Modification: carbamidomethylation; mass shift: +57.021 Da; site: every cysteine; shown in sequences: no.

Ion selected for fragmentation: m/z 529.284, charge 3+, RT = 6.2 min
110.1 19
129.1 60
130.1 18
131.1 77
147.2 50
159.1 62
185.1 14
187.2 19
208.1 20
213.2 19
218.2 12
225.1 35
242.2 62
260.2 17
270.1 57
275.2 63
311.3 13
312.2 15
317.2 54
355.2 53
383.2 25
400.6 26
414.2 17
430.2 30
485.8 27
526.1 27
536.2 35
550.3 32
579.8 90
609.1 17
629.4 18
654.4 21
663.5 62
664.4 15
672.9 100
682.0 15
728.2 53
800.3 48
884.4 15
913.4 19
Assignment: LQSVSSAIHLCDKK
How sure: 0.99
Runners-up: none close
Calculated mass: 1584.8294 Da; Intensity explained: 49%; Cleavages seen: 10 of 13; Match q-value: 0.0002; Stretches of unproven order: L1-Q2, S6-A7, C11-D12
Peak labels:
- Imm-H, 110.1
- y(1)-H2O, 129.1
- y(1), 147.2
- b(2), 242.2
- y(2), 275.2
- b(3)-H2O, 311.3
- b(3)-NH3, 312.2
- y(9)²⁺, 536.2
- y(4), 550.3
- y(10)²⁺, 579.8
- y(11)²⁺, 629.4
- y(5), 663.5
- y(5) iso1, 664.4
- y(12)²⁺, 672.9
- y(6), 800.3
- y(7), 913.4

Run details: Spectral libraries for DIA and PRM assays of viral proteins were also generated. Cell lysates digested, fractionated, analysed by LC-MS/MS on an Orbitrap Fusion Lumos. Protein cleavage by trypsin. Spectrometer: Orbitrap Fusion Lumos. Fragments were measured at unit resolution, so match them within 0.5 m/z.